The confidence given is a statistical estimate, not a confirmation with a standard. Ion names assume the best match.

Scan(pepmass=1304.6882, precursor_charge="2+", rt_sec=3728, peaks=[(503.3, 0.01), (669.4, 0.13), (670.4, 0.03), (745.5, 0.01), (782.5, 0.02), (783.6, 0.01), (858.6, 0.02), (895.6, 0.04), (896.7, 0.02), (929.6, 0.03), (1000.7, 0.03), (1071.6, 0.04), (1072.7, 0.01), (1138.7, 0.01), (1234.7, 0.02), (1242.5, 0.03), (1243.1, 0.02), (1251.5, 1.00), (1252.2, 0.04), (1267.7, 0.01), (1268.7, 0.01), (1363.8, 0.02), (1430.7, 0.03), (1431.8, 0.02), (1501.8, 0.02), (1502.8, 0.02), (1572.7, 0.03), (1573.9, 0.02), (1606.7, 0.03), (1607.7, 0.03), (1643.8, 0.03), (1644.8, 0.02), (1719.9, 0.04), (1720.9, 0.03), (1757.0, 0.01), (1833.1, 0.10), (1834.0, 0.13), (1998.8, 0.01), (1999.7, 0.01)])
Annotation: b4 = 745.5; b5 +L = 858.6; b6 +A = 929.6; b7 +A = 1000.7; b8 +A = 1071.6; b10 +YE = 1363.8; b12 +QD = 1606.7; b13 +L = 1719.9; b14 +L = 1833.1; b8 isotope = 1072.7; b12 isotope = 1607.7; b13 isotope = 1720.9; b14 isotope = 1834.0
Peptide: [iTRAQ8plex]-VVNQLAAAYEQDLLP[Oxidation]GGC[Carbamidomethyl]TLR
Match confidence: speculative, 35%
Measured neutral mass: 2607.362 Da

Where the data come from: The sample was obtained from Rattus rattus. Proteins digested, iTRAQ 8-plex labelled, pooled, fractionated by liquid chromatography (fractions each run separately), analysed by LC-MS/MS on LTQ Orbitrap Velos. Sample details: material: INS-1E insulinoma cells; strain: INS-1E. Cleavage enzyme: trypsin. Mass spectrometer LTQ Orbitrap Velos, fragmentation CID. Fragment tolerance: 0.5 m/z.